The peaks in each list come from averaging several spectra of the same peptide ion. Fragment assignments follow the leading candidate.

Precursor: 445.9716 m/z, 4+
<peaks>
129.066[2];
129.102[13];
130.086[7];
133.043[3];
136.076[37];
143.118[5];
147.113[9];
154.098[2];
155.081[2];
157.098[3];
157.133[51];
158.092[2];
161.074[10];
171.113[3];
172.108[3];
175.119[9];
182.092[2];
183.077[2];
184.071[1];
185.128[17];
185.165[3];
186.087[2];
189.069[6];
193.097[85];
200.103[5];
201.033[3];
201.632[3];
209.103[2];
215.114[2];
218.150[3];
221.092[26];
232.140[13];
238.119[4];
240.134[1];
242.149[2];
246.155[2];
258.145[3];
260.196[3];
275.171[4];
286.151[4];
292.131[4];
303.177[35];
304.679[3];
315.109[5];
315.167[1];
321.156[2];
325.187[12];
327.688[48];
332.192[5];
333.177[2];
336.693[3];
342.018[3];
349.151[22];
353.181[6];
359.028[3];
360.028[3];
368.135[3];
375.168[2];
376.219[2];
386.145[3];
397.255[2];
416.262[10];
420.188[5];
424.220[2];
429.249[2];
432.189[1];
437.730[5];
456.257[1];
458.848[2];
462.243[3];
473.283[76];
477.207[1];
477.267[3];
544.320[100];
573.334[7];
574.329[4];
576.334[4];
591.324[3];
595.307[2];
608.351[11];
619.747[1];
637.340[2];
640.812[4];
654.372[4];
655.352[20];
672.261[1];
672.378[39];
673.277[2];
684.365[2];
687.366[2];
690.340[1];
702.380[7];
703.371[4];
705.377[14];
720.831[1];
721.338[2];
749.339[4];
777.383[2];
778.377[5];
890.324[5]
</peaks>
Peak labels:
y1 +K	147.113
y2 +I	260.196
y3 +H	397.255
y5 +PN	608.351
y5++	304.679
y11++	640.812
y12++ +C(+57.02)	720.831
y13++ +G	749.339
y13++++	375.168
b2 +AL	185.128
y1-H2O	129.102
y1-NH3	130.086
y5-NH3	591.324
a2	157.133
imm(C(cam))	133.043
y12++ iso1	721.338
Possible identities:
1. ALVGC(+57.02)GQDEKDPNHIK [very strong, 99%]
Modified residues: carbamidomethylation on C5
Chemical formula: C74H121N23O26S
Theoretical neutral mass: 1779.8574 Da
Share of listed intensity explained: 15%
Bond coverage: 8 of 15
Organism: Escherichia coli

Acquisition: Biological source: Escherichia coli. The technique used to fragment the peptides was HCD.